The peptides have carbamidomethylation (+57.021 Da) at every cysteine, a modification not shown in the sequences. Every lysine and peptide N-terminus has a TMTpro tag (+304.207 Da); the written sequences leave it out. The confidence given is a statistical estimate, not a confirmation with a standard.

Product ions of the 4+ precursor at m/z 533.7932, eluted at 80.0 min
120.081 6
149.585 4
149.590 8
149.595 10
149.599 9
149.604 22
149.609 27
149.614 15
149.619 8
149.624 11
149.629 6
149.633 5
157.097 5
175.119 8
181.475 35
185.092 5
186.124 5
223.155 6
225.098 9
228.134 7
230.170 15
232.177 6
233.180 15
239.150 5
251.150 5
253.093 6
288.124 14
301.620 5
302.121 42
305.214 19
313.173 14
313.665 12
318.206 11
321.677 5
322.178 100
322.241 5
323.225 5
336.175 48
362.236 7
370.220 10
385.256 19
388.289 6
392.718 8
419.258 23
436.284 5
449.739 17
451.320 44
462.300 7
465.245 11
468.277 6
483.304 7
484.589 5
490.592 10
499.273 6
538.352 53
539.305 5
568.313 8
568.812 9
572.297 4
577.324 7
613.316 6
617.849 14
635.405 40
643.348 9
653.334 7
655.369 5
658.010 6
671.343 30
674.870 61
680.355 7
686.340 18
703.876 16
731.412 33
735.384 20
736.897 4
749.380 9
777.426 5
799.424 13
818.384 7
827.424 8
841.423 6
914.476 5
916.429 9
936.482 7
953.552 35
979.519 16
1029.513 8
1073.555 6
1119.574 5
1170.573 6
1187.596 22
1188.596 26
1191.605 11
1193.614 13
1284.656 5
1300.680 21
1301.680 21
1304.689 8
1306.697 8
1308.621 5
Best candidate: NDHLNVRPSCPSK, probability 99%
Mods: only the fixed ones
Mass error: -0.8 ppm
Protein's organism: Mus musculus
Order not shown by the fragments: D2-H3, P8-C10
Peak annotations: y1 at 451.320, y2 at 538.352, y3 at 635.405, y3²⁺ at 318.206, y6 at 979.519, y7²⁺ at 568.313, y8²⁺ at 617.849, y9²⁺ at 674.870, y10²⁺ at 731.412, b1 at 419.258, b3 at 671.343, b3²⁺ at 336.175, b4²⁺ at 392.718, b5²⁺ at 449.739, b6²⁺ at 499.273, b7²⁺ at 577.324, b10²⁺ at 749.380, b12²⁺ at 841.423, y4-H2O at 777.426, b3-H2O at 653.334, b7-NH3²⁺ at 568.812, a3 at 643.348, NVR internal at 370.220, LNVR internal at 483.304, intact tag at 305.214

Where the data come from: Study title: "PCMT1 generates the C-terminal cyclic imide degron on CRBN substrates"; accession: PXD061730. Species in the dataset: Homo sapiens and Mus musculus. Experimental condition: run type: fraction series; material: hippocampus; tmt channels: wild type and Crbn knockout mice (4 each); fraction: 10. Protease: trypsin. For these measurements the instrument was Orbitrap Eclipse and fragmentation was done by HCD.